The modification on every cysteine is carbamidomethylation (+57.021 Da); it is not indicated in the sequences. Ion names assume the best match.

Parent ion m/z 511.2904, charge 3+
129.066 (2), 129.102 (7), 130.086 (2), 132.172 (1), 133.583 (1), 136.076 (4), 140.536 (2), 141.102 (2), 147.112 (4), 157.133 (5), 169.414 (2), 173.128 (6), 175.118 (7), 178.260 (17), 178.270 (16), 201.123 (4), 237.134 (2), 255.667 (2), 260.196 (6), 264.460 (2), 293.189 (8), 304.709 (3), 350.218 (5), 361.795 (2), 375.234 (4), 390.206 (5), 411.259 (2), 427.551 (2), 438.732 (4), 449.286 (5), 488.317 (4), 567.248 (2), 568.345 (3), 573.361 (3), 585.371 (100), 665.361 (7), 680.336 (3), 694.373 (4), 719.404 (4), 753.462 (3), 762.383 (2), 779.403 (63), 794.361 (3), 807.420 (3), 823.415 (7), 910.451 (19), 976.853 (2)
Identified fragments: {"175.118": "y1 +R", "375.234": "y3 +TV", "488.317": "y4 +L", "585.371": "y5 +P", "293.189": "y5++", "753.462": "y7 +PA", "350.218": "b3 +VLH", "449.286": "b4 +V", "665.361": "b6 +SE", "779.403": "b7 +N", "390.206": "b7++", "438.732": "b8++ +P", "568.345": "y5-NH3", "762.383": "b7-NH3", "173.128": "int. TV-CO", "201.123": "int. TV", "237.134": "int. HV", "411.259": "int. PLTV"}
Peptide: VLHVSENPAPLTVR
Estimated probability: 0.99
Mods: none; Theoretical neutral mass: 1530.8518 Da; Precursor error: -1.6 ppm; Bond coverage: 9 of 13; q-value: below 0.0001; Protein match: Leucine rich repeat containing 47 (LRRC47, A0A096N6G3); Position in protein: 328-341; Order taken from the database: V1-H3, S5-E6, T12-V13

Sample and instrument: The protease used was trypsin. Mass spectrometer: Orbitrap Fusion Lumos. Fragmentation method: HCD.